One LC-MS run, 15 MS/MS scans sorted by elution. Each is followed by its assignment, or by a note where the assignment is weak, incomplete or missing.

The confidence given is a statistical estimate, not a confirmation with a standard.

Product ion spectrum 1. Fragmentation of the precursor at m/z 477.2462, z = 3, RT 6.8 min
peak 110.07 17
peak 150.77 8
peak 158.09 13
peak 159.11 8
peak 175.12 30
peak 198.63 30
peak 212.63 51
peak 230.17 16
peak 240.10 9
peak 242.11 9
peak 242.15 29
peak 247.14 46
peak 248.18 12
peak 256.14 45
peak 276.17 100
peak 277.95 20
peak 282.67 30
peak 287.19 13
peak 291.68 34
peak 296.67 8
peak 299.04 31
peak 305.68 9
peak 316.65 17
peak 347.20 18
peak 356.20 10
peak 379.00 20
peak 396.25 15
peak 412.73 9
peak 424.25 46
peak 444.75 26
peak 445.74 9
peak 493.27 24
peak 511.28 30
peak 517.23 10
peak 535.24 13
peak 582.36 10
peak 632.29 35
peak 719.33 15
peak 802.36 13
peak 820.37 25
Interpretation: (tmt)-GHSVTSP(ox)QDTR, possible
Fragment matches: [(110.07, "immonium H"), (158.09, "y1-NH3+"), (175.12, "y1+"), (212.63, "b2++"), (230.17, "cleaved tag"), (242.11, "internal P(ox)Q"), (247.14, "b3-H2O++"), (256.14, "b3++"), (276.17, "y2+"), (287.19, "b1+"), (296.67, "b4-H2O++"), (305.68, "b4++"), (316.65, "y5++"), (347.20, "b5-H2O++"), (356.20, "b5++"), (396.25, "a2+"), (424.25, "b2+"), (493.27, "b3-H2O+"), (511.28, "b3+"), (632.29, "y5+"), (719.33, "y6+"), (802.36, "y7-H2O+"), (820.37, "y7+")]

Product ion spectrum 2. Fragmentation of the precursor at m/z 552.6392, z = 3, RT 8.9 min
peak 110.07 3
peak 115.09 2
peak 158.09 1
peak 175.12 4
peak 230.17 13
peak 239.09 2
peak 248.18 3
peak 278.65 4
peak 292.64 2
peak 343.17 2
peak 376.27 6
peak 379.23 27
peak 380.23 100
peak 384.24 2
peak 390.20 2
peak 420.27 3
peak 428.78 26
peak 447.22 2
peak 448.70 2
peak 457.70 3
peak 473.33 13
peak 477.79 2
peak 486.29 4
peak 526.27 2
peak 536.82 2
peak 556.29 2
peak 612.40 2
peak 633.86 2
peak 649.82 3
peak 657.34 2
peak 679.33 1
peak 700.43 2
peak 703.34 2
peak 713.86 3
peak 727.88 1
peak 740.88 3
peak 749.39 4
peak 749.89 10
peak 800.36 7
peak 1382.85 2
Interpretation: (tmt)-C(cam)GHTN(deam)NLRPK(tmt), confident
Formula: C64[13C]8H120N20[15N]2O20S; Monoisotopic mass: 1654.8979 Da; Error: -1.3 ppm; Intensity explained: 36%
Fragment matches: [(110.07, "immonium H"), (230.17, "cleaved tag"), (292.64, "b3++"), (343.17, "b4++"), (376.27, "y1+"), (384.24, "internal NLR"), (390.20, "b1+"), (420.27, "y5-NH3++"), (428.78, "y5++"), (447.22, "b2+"), (448.70, "b6-H2O++"), (457.70, "b6++"), (473.33, "y2+"), (477.79, "y6-NH3++"), (486.29, "y6++"), (536.82, "y7++"), (556.29, "a3+"), (612.40, "y3-NH3+"), (633.86, "y9++"), (800.36, "b5+")]

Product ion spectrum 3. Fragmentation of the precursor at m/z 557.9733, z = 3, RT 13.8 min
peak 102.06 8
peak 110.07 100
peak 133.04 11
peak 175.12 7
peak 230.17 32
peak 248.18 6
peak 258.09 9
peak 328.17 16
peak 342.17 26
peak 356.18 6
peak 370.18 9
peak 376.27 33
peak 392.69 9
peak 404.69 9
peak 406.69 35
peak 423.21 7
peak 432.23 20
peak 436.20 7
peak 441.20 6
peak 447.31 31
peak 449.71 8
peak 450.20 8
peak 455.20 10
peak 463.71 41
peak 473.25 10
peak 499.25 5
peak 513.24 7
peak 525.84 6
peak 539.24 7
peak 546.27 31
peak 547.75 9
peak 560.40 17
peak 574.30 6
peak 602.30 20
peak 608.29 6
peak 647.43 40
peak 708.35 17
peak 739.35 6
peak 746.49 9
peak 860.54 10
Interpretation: (tmt)-SN(deam)NHENVSLAK(tmt), probable
Formula: C65[13C]8H120N18[15N]2O24; Monoisotopic mass: 1670.8993 Da; Error: -0.8 ppm; Intensity explained: 69%
Fragment matches: [(102.06, "immonium E"), (110.07, "immonium H"), (230.17, "cleaved tag"), (342.17, "b4++"), (376.27, "y1+"), (406.69, "b5++"), (432.23, "b2+"), (447.31, "y2+"), (455.20, "b6-NH3++"), (463.71, "b6++"), (513.24, "b7++"), (546.27, "b3+"), (547.75, "b8-H2O++"), (560.40, "y3+"), (647.43, "y4+"), (746.49, "y5+"), (860.54, "y6+")]

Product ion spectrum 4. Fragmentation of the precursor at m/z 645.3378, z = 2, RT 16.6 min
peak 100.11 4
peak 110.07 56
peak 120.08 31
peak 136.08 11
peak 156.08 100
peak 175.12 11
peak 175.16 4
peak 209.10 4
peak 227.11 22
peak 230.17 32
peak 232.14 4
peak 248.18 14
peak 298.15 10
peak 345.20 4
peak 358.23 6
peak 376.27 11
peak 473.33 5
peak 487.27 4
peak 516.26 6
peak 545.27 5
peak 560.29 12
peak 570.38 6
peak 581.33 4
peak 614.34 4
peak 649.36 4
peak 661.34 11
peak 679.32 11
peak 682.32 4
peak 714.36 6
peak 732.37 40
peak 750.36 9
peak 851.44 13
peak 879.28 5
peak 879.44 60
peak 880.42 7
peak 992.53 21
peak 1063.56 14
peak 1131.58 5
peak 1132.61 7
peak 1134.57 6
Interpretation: (tmt)-QSDTAFIAAH, confident
Formula: C54[13C]4H89N14[15N]O18; Monoisotopic mass: 1288.6615 Da; Error: -0.3 ppm; Intensity explained: 72%
Fragment matches: [(110.07, "immonium H"), (120.08, "immonium F"), (156.08, "y1+"), (209.10, "y2-H2O+"), (227.11, "y2+"), (230.17, "cleaved tag"), (298.15, "y3+"), (358.23, "b1+"), (560.29, "b3+"), (661.34, "b4+"), (714.36, "b5-H2O+"), (732.37, "b5+"), (879.44, "b6+"), (992.53, "b7+"), (1063.56, "b8+")]

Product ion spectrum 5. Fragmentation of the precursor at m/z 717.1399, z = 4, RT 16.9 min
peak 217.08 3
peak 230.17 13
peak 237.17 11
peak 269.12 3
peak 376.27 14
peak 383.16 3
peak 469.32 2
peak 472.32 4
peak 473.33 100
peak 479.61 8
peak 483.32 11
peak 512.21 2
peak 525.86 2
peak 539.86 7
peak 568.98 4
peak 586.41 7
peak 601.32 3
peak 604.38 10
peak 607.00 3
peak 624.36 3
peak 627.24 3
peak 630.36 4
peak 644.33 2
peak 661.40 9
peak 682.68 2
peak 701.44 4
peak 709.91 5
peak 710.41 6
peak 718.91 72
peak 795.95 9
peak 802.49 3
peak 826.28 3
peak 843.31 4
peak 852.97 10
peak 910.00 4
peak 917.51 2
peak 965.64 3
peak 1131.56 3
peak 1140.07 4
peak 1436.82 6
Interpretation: (tmt)-IK(tmt)QHLENDPGNNEDTDIPK(tmt) picked at isotope +1, confident
Formula: C115[13C]12H205N30[15N]3O41; Monoisotopic mass: 2863.5284 Da; Intensity explained: 91%
Fragment matches: [(217.08, "internal DT"), (230.17, "cleaved tag"), (237.17, "y2++"), (269.12, "internal PGN"), (376.27, "y1+"), (383.16, "internal PGNN"), (473.33, "y2+"), (479.61, "b8+++"), (483.32, "b4++"), (512.21, "internal PGNNE"), (539.86, "b5++"), (568.98, "b11+++"), (586.41, "y3+"), (604.38, "b6++"), (607.00, "b12+++"), (627.24, "internal PGNNED"), (661.40, "b7++"), (701.44, "y4+"), (709.91, "b8-H2O++"), (710.41, "b8-NH3++"), (718.91, "b8++"), (795.95, "b10++"), (802.49, "y5+"), (852.97, "b11++"), (910.00, "b12++"), (917.51, "y6+"), (1131.56, "b16-NH3++"), (1140.07, "b16++"), (1436.82, "b8+")]

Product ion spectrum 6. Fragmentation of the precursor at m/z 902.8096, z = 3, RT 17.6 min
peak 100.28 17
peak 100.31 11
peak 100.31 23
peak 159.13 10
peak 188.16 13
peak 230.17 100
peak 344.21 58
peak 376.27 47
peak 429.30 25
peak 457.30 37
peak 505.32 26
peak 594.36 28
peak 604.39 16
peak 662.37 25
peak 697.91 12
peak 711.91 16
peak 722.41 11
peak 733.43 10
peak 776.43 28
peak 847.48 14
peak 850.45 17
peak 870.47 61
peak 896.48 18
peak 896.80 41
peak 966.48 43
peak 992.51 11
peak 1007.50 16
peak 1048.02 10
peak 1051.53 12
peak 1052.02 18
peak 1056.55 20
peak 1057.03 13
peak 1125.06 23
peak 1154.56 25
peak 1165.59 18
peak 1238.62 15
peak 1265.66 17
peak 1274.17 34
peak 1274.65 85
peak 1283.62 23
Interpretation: (tmt)-NIHQEDK(tmt)VEFC(cam)NEVEK(tmt) picked at isotope +1, confident
Formula: C109[13C]12H192N27[15N]3O37S; Monoisotopic mass: 2704.4099 Da; Intensity explained: 75%
Fragment matches: [(230.17, "cleaved tag"), (344.21, "b1+"), (376.27, "y1+"), (429.30, "a2+"), (457.30, "b2+"), (505.32, "y2+"), (594.36, "b3+"), (604.39, "y3+"), (662.37, "b7++"), (711.91, "b8++"), (722.41, "b4+"), (733.43, "y4+"), (776.43, "b9++"), (847.48, "y5+"), (870.47, "y10++"), (896.48, "precursor-H2O+++"), (896.80, "precursor-NH3+++"), (966.48, "b6+"), (992.51, "y12++"), (1007.50, "y6+"), (1048.02, "y13-NH3++"), (1051.53, "b13++"), (1052.02, "b13++ isotope"), (1056.55, "y13++"), (1125.06, "y14++"), (1154.56, "y7+"), (1165.59, "b15++"), (1283.62, "y8+")]

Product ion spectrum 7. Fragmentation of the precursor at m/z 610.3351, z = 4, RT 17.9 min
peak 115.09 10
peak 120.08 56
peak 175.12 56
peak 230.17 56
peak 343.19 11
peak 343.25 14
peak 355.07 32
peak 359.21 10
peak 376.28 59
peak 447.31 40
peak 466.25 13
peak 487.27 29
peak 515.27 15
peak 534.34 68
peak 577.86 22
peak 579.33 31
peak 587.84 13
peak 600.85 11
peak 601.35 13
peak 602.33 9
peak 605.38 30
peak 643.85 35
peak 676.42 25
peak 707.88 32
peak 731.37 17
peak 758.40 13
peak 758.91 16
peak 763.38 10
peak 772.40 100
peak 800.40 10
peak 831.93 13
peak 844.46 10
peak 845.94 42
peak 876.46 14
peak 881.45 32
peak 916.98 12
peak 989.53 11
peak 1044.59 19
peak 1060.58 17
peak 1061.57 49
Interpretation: (tmt)-EQPTDK(tmt)EQEFAAASAK(tmt) picked at isotope +1, confident
Formula: C98[13C]12H176N23[15N]3O35; Monoisotopic mass: 2436.3105 Da; Intensity explained: 63%
Fragment matches: [(120.08, "immonium F"), (230.17, "cleaved tag"), (359.21, "b1+"), (376.28, "y1+"), (447.31, "y2+"), (487.27, "b2+"), (534.34, "y3+"), (579.33, "b6++"), (602.33, "internal DK(tmt)E"), (605.38, "y4+"), (643.85, "b7++"), (676.42, "y5+"), (707.88, "b8++"), (772.40, "b9++"), (800.40, "b5+"), (845.94, "b10++"), (881.45, "b11++"), (916.98, "b12++")]

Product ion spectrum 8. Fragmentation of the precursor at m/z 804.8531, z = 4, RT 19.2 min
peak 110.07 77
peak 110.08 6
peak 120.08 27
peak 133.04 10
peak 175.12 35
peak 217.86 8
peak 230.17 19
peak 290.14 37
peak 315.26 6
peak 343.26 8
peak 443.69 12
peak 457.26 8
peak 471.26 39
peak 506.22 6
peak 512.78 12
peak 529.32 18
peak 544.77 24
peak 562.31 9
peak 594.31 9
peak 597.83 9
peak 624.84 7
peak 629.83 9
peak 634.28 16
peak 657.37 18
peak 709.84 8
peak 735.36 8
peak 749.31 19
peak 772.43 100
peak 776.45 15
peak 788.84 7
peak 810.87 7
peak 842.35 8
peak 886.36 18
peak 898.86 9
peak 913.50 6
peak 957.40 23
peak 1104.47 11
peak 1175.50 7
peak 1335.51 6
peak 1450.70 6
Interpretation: (tmt)-LADAGFHM(ox)VAC(cam)N(deam)STGTC(cam)AFAHDQTDDR picked at isotope +2, probable
Formula: C129[13C]4H201N38[15N]O48S3; Monoisotopic mass: 3213.3753 Da; Intensity explained: 69%
Fragment matches: [(110.07, "immonium H"), (120.08, "immonium F"), (133.04, "immonium C(cam)"), (175.12, "y1+"), (230.17, "cleaved tag"), (290.14, "y2+"), (315.26, "a1+"), (343.26, "b1+"), (443.69, "y7++"), (471.26, "b7++"), (506.22, "y4+"), (529.32, "b3+"), (544.77, "b8++"), (594.31, "b9++"), (629.83, "b10++"), (634.28, "y5+"), (657.37, "b5+"), (709.84, "b11++"), (749.31, "y6+"), (810.87, "b13++"), (886.36, "y7+"), (898.86, "y16++"), (957.40, "y8+"), (1104.47, "y9+"), (1175.50, "y10+")]

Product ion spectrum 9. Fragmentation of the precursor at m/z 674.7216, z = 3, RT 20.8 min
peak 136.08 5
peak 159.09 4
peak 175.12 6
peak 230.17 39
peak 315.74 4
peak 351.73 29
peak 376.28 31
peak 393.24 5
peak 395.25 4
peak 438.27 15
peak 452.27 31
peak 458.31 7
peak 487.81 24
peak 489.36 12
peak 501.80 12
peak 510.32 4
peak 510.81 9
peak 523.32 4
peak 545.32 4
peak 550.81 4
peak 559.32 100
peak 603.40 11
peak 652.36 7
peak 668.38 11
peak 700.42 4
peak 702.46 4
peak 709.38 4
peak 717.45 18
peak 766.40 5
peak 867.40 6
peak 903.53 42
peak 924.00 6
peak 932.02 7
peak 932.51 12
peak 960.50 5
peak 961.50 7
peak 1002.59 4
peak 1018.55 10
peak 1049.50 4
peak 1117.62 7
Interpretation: (tmt)-K(tmt)DSNVN(deam)WNNLK(tmt) picked at isotope +2, probable
Formula: C81[13C]12H149N20[15N]3O26; Monoisotopic mass: 2019.1358 Da; Intensity explained: 75%
Fragment matches: [(159.09, "immonium W"), (230.17, "cleaved tag"), (351.73, "b2++"), (376.28, "y1+"), (395.25, "b3++"), (452.27, "b4++"), (489.36, "y2+"), (501.80, "b5++"), (550.81, "b6-NH3++"), (559.32, "b6++"), (603.40, "y3+"), (652.36, "b7++"), (668.38, "precursor-NH3+++"), (700.42, "y4-NH3+"), (702.46, "b2+"), (709.38, "b8++"), (717.45, "y4+"), (766.40, "b9++"), (903.53, "b4+"), (1002.59, "b5+"), (1018.55, "y6+"), (1117.62, "b6+")]

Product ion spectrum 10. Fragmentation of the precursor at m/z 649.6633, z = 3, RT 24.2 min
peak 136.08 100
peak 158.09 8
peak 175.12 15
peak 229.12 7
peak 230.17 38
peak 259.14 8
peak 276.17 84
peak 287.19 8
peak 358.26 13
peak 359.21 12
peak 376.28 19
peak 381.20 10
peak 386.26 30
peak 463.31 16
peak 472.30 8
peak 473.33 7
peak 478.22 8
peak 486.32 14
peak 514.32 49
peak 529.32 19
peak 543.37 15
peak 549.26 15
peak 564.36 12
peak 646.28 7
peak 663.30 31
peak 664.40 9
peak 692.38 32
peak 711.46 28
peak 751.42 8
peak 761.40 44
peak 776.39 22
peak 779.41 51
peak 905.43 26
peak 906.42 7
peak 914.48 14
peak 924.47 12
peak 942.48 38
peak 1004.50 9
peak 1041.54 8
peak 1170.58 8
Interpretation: (tmt)-ELGYSYVELNASDTR picked at isotope +1, confident
Formula: C82[13C]4H133N20[15N]O30; Monoisotopic mass: 1944.9632 Da; Intensity explained: 73%
Fragment matches: [(136.08, "immonium Y"), (158.09, "y1-NH3+"), (175.12, "y1+"), (229.12, "internal VE"), (230.17, "cleaved tag"), (259.14, "y2-NH3+"), (276.17, "y2+"), (359.21, "b1+"), (472.30, "b2+"), (478.22, "y4+"), (529.32, "b3+"), (549.26, "y5+"), (646.28, "y6-NH3+"), (663.30, "y6+"), (692.38, "b4+"), (751.42, "a5+"), (761.40, "b5-H2O+"), (776.39, "y7+"), (779.41, "b5+"), (905.43, "y8+"), (914.48, "a6+"), (924.47, "b6-H2O+"), (942.48, "b6+"), (1004.50, "y9+"), (1041.54, "b7+"), (1170.58, "b8+")]

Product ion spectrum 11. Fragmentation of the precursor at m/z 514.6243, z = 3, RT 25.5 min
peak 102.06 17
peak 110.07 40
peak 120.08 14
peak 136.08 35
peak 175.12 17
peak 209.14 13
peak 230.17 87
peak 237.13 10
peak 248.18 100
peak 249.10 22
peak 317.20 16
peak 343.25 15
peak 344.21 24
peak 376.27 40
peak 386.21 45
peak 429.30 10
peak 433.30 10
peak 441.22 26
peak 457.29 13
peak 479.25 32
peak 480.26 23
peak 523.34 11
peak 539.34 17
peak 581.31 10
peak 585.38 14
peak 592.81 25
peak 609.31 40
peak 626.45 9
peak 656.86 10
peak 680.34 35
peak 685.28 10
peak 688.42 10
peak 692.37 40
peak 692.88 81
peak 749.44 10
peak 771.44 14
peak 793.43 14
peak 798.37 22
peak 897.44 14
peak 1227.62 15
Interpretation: (tmt)-IIEGEPEFK(tmt) with a sodium ion in place of a proton (+21.982 Da); the site is not settled, probable
Fragment matches: [(102.06, "immonium E"), (120.08, "immonium F"), (230.17, "cleaved tag"), (343.25, "b1+"), (376.27, "y1+"), (386.21, "y4++"), (479.25, "y6++"), (523.34, "y2+"), (585.38, "b3+"), (771.44, "b5+")]

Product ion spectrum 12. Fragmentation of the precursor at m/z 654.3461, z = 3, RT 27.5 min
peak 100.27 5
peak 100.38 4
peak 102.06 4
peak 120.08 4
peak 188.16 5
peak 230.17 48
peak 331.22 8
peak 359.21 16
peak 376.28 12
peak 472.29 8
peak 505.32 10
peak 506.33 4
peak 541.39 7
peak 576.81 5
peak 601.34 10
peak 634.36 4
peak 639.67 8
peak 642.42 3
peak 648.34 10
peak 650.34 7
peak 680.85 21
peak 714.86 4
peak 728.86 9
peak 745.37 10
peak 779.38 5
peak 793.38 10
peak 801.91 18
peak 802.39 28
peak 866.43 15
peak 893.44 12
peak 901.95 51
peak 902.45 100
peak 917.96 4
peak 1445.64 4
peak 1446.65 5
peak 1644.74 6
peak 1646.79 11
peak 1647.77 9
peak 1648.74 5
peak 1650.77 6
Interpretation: (tmt)-EIESLTQQFEEK(tmt) with a sodium ion in place of a proton (+21.982 Da); the site is not settled, possible
Fragment matches: [(102.06, "immonium E"), (120.08, "immonium F"), (230.17, "cleaved tag"), (331.22, "a1+"), (359.21, "b1+"), (376.28, "y1+"), (472.29, "b2+"), (505.32, "y2+"), (601.34, "b3+"), (648.34, "precursor-H2O+++"), (680.85, "y9++"), (745.37, "y10++"), (801.91, "y11++")]

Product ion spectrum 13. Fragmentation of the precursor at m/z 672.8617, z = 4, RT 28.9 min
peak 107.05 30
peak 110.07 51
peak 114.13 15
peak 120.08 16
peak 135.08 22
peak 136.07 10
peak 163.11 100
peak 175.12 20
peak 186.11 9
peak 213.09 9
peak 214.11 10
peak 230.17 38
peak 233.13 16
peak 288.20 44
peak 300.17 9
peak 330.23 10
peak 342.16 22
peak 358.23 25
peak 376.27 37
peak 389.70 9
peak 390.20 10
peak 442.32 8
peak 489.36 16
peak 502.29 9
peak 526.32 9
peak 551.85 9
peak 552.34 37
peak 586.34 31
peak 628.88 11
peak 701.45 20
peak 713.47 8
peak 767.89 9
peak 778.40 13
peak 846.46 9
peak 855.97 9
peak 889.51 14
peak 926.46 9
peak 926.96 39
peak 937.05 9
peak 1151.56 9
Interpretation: unknown

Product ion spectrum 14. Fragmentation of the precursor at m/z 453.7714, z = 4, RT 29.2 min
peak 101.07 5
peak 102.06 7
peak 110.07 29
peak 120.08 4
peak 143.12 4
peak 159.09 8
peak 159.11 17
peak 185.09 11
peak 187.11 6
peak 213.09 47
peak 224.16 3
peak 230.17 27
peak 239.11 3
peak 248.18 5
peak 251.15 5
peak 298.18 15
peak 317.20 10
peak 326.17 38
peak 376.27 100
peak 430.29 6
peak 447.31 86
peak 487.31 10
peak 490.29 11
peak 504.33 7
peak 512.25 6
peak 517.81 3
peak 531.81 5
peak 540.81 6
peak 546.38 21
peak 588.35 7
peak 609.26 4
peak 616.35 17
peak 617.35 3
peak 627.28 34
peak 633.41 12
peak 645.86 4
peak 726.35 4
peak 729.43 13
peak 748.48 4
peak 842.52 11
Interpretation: (tmt)-SLGELIHTLN(deam)GAK(tmt), probable
Formula: C75[13C]8H140N18[15N]2O24; Monoisotopic mass: 1811.0558 Da; Error: +0.4 ppm; Intensity explained: 59%
Fragment matches: [(102.06, "immonium E"), (110.07, "immonium H"), (224.16, "y2++"), (230.17, "cleaved tag"), (239.11, "internal HT"), (251.15, "internal IH"), (317.20, "b1+"), (376.27, "y1+"), (430.29, "b2+"), (447.31, "y2+"), (487.31, "b3+"), (490.29, "b7++"), (504.33, "y3+"), (531.81, "b8-H2O++"), (540.81, "b8++"), (588.35, "b9-H2O++"), (616.35, "b4+"), (645.86, "b10-H2O++"), (729.43, "b5+"), (842.52, "b6+")]

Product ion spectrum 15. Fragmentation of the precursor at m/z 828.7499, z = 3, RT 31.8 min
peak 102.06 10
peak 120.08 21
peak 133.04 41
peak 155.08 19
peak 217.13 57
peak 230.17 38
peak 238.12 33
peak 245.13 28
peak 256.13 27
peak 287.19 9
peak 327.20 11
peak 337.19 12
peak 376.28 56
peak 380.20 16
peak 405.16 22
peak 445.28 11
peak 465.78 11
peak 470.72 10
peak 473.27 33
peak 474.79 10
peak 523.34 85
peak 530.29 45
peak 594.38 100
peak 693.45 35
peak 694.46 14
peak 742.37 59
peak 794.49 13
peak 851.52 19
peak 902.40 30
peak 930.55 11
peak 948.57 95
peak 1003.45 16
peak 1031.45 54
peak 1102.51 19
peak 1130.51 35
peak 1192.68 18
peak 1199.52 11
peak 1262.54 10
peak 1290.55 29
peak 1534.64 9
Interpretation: (tmt)-GWGPN(deam)C(cam)EVC(cam)PFPGTVAFK(tmt) picked at isotope +2, probable
Formula: C108[13C]8H170N24[15N]2O30S2; Monoisotopic mass: 2481.2227 Da; Intensity explained: 91%
Fragment matches: [(102.06, "immonium E"), (120.08, "immonium F"), (133.04, "immonium C(cam)"), (155.08, "internal GP"), (217.13, "internal PF-CO"), (230.17, "cleaved tag"), (238.12, "internal PGT-H2O"), (245.13, "internal PF"), (256.13, "internal PGT"), (287.19, "b1+"), (376.28, "y1+"), (405.16, "internal C(cam)PF"), (445.28, "a2+"), (465.78, "y7-H2O++"), (473.27, "b2+"), (474.79, "y7++"), (523.34, "y2+"), (530.29, "b3+"), (594.38, "y3+"), (693.45, "y4+"), (742.37, "b5+"), (794.49, "y5+"), (851.52, "y6+"), (902.40, "b6+"), (930.55, "y7-H2O+"), (948.57, "y7+"), (1003.45, "a7+"), (1031.45, "b7+"), (1102.51, "a8+"), (1130.51, "b8+"), (1262.54, "a9+"), (1290.55, "b9+")]

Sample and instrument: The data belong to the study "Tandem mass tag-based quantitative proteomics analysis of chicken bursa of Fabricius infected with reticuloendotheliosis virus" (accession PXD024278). Taxonomy: Gallus gallus. Recorded for this sample: strain: specific-pathogen-free chicken; material: bursa of Fabricius; fraction: 5. Digestion was done with trypsin. Peptides were fragmented with HCD and the spectra were recorded on Q Exactive Plus.